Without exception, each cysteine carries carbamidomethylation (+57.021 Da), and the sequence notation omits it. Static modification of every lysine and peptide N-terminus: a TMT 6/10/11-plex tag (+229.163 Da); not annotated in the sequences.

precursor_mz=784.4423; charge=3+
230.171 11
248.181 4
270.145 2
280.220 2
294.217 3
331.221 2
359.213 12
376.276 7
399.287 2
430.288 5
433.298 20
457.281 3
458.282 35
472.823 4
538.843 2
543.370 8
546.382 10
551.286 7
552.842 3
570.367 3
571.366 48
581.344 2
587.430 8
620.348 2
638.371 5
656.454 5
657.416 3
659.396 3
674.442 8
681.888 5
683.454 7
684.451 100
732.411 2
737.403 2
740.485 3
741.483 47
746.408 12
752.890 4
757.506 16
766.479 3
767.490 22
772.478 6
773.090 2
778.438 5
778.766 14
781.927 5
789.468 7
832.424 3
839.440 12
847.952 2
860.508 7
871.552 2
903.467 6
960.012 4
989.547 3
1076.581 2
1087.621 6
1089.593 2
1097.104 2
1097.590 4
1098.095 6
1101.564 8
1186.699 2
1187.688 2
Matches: {"KPLFCGNSEADQLGK": "very strong"}
Calculated monoisotopic mass: 2350.2924 Da | Matched intensity: 30% | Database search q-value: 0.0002 | From protein: Cyclin-dependent kinase 4 (Cdk4, P35426) | Position in protein: 211-225 | Observed mass: 2350.305 Da | Order not fixed by the main ion series: P2-L3
Fragment assignments:
| m/z | ion |
|---|---|
| 230.171 | cleaved tag |
| 294.217 | b1++ |
| 376.276 | y1 |
| 399.287 | b3++ |
| 433.298 | y2 |
| 472.823 | b4++ |
| 546.382 | y3 |
| 552.842 | b5++ |
| 581.344 | b6++ |
| 587.430 | b1 |
| 638.371 | b7++ |
| 657.416 | y4-NH3 |
| 674.442 | y4 |
| 681.888 | b8++ |
| 737.403 | b9-H2O++ |
| 746.408 | b9++ |
| 778.438 | parent-H2O+++ |
| 778.766 | parent-NH3+++ |
| 781.927 | b10++ |
| 789.468 | y5 |
| 839.440 | b11++ |
| 860.508 | y6 |
| 903.467 | b12++ |
| 960.012 | b13++ |
| 989.547 | y7 |
| 1076.581 | y8 |

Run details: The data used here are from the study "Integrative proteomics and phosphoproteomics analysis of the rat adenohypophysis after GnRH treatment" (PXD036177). Source organism: Rattus norvegicus. Conditions of this sample: material: adenohypophysis; multiplexed conditions: negative control and GnRH (gonadorelin) treated. The digest was prepared with trypsin. Tandem mass spectra were obtained on Q Exactive HF by means of HCD fragmentation.